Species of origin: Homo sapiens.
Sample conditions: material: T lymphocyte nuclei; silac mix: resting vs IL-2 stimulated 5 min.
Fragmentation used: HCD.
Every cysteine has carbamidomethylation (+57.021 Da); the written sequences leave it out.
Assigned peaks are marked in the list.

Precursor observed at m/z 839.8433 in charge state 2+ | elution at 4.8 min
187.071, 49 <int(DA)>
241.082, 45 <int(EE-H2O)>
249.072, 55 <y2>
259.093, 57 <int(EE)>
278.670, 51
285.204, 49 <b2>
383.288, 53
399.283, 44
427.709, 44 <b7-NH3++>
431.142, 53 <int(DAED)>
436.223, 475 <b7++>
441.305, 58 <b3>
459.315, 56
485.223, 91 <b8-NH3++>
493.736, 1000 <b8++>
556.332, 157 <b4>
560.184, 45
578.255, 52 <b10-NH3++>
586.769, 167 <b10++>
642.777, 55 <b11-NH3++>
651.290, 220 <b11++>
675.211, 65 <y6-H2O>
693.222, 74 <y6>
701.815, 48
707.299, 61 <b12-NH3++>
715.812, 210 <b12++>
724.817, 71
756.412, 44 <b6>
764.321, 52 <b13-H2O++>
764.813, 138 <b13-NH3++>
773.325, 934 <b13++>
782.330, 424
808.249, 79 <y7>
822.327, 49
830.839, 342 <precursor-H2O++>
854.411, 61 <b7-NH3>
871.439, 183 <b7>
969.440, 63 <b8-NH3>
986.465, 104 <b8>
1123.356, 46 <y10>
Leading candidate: RKRDAEDDGEEEDD
Match probability: 0.99
Next best: nothing close
Modifications: none; Monoisotopic mass: 1677.6714 Da; Error: +0.4 ppm; Share of listed intensity explained: 86%; From protein: Acidic leucine-rich nuclear phosphoprotein 32 family member E (ANP32E, Q9BTT0); Order taken from the database: R1-K2, A5-E6, G9-E10